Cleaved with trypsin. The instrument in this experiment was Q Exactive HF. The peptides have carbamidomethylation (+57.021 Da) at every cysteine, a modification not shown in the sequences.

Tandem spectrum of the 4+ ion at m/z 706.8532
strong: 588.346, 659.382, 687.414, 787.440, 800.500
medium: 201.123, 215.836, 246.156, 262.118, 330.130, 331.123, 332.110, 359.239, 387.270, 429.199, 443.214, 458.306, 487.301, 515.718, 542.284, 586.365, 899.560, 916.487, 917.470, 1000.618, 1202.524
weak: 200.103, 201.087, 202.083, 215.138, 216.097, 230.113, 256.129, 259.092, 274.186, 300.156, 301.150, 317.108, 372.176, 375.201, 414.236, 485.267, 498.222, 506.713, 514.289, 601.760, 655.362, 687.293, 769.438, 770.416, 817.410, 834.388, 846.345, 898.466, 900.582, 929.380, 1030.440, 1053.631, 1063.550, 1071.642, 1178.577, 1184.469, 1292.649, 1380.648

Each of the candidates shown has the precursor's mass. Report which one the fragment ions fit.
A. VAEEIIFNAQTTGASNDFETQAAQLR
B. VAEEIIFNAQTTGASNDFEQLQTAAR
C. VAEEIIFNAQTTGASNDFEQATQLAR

Answer: C (VAEEIIFNAQTTGASNDFEQATQLAR). The counts of b and y ions that match are 9 for A, 10 for B and 13 for C.

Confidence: high
What each peak is: 246.156 y(2) +AR, 359.239 y(3) +L, 487.301 y(4) +Q, 588.346 y(5) +T, 659.382 y(6) +A, 787.440 y(7) +Q, 1063.550 y(9) +FE, 1178.577 y(10) +D, 300.156 b(3) +VAE, 429.199 b(4) +E, 542.284 b(5) +I, 655.362 b(6) +I, 916.487 b(8) +FN, 769.438 y(7)-H2O, 770.416 y(7)-NH3, 898.466 b(8)-H2O, 514.289 a(5), 216.097 int. GAS, 230.113 int. TGA, 301.150 int. AQT, 317.108 int. SND, 330.130 int. AEE, 372.176 int. EEI, 375.201 int. IFN, 414.236 int. ATQL, 443.214 int. AEEI